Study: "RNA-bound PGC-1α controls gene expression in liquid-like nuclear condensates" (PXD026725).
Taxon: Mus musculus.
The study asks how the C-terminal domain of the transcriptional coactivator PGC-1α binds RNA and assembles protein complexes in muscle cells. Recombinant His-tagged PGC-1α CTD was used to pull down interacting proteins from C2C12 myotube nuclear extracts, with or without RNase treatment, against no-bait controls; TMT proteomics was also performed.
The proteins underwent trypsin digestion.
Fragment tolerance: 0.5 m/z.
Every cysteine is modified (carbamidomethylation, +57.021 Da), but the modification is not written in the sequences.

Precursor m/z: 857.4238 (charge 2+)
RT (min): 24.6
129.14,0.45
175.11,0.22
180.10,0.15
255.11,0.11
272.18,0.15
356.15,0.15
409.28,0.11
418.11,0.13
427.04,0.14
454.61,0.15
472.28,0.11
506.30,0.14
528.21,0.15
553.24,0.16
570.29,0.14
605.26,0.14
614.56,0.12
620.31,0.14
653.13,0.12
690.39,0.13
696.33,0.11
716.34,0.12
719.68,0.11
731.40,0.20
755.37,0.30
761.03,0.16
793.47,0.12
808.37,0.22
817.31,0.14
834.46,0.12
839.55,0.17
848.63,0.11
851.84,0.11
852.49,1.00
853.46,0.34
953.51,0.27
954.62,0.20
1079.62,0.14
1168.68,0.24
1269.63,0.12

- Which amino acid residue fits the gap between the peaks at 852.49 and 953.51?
  A residue mass of 101.05, that of threonine (T), matches the observed gap of 101.02.

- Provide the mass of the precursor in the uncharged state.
  Take the m/z, subtract 1.00728, multiply what remains by 2, and you get 1712.833 Da.

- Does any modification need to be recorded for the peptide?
  No, nothing to report.

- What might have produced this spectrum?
  KSNDTSQTPPGETVPR
Estimated probability: 99%
Lower-ranked matches: none found

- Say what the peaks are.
  175.11 [y1], 272.18 [y2], 472.28 [y4], 755.37 [y7], 852.49 [y8], 953.51 [y9], 1168.68 [y11], 1269.63 [y12], 793.47 [y15^2+], 255.11 [y2-17], 834.46 [y8-18], 528.21 [b5-18], 605.26 [a6], 848.63 [prec-18^2+], 853.46 [y8 iso1], 954.62 [y9 iso1]

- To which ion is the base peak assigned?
  The peak at m/z 852.49 is the ion y8, which here means the last 8 residues (PPGETVPR), charge 1+.

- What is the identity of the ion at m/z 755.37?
  The m/z 755.37 peak is y7, meaning the last 7 residues (PGETVPR), charge 1+.

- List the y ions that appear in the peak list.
  y1, y2, y4, y7, y8, y9, y11, y12 and y15.

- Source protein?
  Calpastatin (Cast, P51125), residues 472 to 487.